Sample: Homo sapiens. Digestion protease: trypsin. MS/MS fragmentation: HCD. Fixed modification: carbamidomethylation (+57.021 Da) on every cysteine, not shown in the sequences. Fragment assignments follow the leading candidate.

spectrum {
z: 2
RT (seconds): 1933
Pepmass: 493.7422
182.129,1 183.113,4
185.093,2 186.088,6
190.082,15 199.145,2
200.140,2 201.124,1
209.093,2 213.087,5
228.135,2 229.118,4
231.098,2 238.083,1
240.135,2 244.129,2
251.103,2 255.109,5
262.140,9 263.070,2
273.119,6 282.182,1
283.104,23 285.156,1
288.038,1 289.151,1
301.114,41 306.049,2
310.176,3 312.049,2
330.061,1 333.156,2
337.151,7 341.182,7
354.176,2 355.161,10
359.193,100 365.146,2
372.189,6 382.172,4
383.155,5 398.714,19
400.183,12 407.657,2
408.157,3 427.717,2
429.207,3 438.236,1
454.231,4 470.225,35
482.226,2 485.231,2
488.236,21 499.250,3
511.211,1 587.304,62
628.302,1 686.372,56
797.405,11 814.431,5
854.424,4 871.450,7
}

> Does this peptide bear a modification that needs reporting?
Yes. Modification(s): deamidation on N1.

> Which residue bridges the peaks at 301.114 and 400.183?
Subtraction gives 99.069, which matches the residue mass of valine (V) (99.068).

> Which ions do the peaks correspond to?
m/z 262.140: y2 +DK
m/z 359.193: y3 +P
m/z 488.236: y4 +E
m/z 587.304: y5 +V
m/z 686.372: y6 +V
m/z 814.431: y7 +Q
m/z 871.450: y8 +G
m/z 301.114: b3 +N[+0.9840]GQ
m/z 400.183: b4 +V
m/z 499.250: b5 +V
m/z 244.129: y2-H2O
m/z 341.182: y3-H2O
m/z 470.225: y4-H2O
m/z 797.405: y7-NH3
m/z 398.714: y7-H2O(2+)
m/z 854.424: y8-NH3
m/z 427.717: y8-NH3(2+)
m/z 283.104: b3-H2O
m/z 382.172: b4-H2O
m/z 383.155: b4-NH3
m/z 482.226: b5-NH3
m/z 273.119: a3
m/z 372.189: a4
m/z 485.231: p-NH3(2+)
m/z 185.093: int(PD-CO)
m/z 186.088: int(GQ)
m/z 199.145: int(VV)
m/z 200.140: int(QV-CO)
m/z 201.124: int(VE-CO)
m/z 213.087: int(PD)
m/z 228.135: int(QV)
m/z 229.118: int(VE)
m/z 285.156: int(GQV)

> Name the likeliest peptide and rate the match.
1. N[+0.9840]GQVVEPDK	99%

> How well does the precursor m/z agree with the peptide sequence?
The calculated m/z is 493.7431, so the error is -1.8 ppm.

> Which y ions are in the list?
y2, y3, y4, y5, y6, y7 and y8.

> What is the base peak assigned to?
m/z 359.193, ion y3, the last 3 residues (PDK), charge 1+.